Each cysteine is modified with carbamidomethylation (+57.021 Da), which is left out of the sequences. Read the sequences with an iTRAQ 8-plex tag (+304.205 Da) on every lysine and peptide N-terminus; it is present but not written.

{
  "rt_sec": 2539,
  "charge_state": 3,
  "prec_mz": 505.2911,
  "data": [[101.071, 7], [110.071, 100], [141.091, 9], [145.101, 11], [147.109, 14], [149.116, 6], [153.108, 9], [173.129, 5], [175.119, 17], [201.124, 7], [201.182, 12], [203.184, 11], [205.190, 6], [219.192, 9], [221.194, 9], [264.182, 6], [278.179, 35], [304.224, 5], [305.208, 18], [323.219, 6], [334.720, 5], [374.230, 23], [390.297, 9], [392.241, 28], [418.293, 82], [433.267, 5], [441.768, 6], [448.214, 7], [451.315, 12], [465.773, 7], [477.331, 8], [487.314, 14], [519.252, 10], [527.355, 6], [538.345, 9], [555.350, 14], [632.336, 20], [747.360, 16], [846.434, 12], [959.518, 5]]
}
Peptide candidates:
1. LHLVDLAGSER (80%)
2. IHLVDLAGSER (20%)
The I/L forms fit the peaks equally well.
Peak labels (top candidate): 175.119 is y1; 448.214 is y4; 519.252 is y5; 632.336 is y6; 747.360 is y7; 846.434 is y8; 959.518 is y9; 418.293 is b1; 555.350 is b2; 278.179 is b2++; 334.720 is b3++; 441.768 is b5++; 390.297 is a1; 527.355 is a2; 110.071 is imm. H

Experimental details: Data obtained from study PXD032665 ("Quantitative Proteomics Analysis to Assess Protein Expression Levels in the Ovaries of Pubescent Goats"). Sample species: Capra hircus. Sample details: strain: Anhui white goat; material: ovary; itraq mix: prepubertal and pubertal ovaries. Proteins were digested with trypsin. Spectra from Q Exactive HF.